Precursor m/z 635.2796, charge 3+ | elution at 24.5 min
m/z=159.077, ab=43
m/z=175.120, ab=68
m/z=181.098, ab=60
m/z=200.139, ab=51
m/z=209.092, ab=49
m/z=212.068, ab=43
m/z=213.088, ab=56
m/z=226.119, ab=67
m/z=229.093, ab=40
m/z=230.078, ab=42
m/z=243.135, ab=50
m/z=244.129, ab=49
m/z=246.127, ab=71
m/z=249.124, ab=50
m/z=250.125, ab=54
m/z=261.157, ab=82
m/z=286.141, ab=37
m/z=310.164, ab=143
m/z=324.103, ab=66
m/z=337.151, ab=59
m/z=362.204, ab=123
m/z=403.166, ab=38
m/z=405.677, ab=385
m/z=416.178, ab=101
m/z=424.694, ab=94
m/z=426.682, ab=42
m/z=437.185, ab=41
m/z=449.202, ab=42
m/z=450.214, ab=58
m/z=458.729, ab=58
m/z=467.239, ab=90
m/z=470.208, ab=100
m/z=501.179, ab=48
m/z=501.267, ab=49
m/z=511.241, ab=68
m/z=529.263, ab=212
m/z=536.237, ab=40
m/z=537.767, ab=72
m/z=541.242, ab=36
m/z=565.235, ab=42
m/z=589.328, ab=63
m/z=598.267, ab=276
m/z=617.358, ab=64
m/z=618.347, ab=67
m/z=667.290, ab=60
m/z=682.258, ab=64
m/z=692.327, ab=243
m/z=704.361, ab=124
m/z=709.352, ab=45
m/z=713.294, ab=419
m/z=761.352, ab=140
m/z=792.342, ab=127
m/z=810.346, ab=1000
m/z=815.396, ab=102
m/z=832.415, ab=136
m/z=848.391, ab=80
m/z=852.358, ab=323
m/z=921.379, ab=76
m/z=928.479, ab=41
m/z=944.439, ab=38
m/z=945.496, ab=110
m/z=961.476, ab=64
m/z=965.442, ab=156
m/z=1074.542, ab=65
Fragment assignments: y3 = 470.208; y4 = 541.242; y5 = 598.267; y6 = 713.294; y7 = 810.346; y7(2+) = 405.677; b2 = 244.129; b4 = 416.178; b5 = 529.263; b6 = 692.327; b7 = 852.358; b7(2+) = 426.682; b8 = 965.442; y8-18 = 921.379; b2-18 = 226.119; a5 = 501.267; int. PN[Deamidated] = 213.088; int. IE = 243.135; int. GDI = 286.141; int. YC[Carbamidomethyl] = 324.103; int. C[Carbamidomethyl]IE = 403.166; int. IYC[Carbamidomethyl] = 437.185; int. GDIY = 449.202; int. PN[Deamidated]GAC[Carbamidomethyl] = 501.179
Proposed peptide: DKGDIYC[Carbamidomethyl]IEPN[Deamidated]GAC[Carbamidomethyl]YK
Posterior probability: 0.99
Modified residues: carbamidomethylation on C7, deamidation on N11 and carbamidomethylation on C14
Calculated mass: 1902.8128 Da
Mass error: +2.2 ppm
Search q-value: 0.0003
Precursor neutral mass: 1902.817 Da

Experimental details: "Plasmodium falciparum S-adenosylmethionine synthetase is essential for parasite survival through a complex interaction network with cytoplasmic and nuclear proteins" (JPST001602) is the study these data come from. The proteins had been digested by trypsin. Fragment ions were generated by HCD.